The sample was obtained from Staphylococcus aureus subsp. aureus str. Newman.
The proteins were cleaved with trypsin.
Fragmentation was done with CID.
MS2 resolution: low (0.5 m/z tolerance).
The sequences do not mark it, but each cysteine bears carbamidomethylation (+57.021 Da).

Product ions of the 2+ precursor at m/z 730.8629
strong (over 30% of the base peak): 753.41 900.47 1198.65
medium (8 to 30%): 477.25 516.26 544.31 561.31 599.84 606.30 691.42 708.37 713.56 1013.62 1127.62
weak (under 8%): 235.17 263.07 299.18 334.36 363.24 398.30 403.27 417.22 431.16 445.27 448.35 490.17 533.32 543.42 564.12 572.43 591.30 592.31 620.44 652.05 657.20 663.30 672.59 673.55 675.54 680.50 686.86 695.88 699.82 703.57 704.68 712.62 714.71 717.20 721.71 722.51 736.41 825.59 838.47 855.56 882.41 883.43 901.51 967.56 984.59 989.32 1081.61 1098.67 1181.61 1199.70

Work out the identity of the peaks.
363.24,y3
477.25,y4
606.30,y5
753.41,y6
900.47,y7
1013.62,y8
1127.62,y9
1198.65,y10
599.84,y10++
263.07,b2
334.36,b3
448.35,b4
561.31,b5
708.37,b6
855.56,b7
984.59,b8
1098.67,b9
736.41,y6-NH3
882.41,y7-H2O
883.43,y7-NH3
1181.61,y10-NH3
431.16,b4-NH3
543.42,b5-H2O
544.31,b5-NH3
691.42,b6-NH3
838.47,b7-NH3
967.56,b8-NH3
1081.61,b9-NH3
235.17,a2
533.32,a5
901.51,y7 M+1
1199.70,y10 M+1

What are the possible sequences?
  YVANLFFENSTR: very high, 99%

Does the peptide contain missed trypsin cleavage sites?
None were missed.

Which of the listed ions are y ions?
y3, y4, y5, y6, y7, y8, y9 and y10.

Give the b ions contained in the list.
b2, b3, b4, b5, b6, b7, b8 and b9.

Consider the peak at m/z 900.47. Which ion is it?
The peak at m/z 900.47 is y7: the last 7 residues (FFENSTR), charge 1+.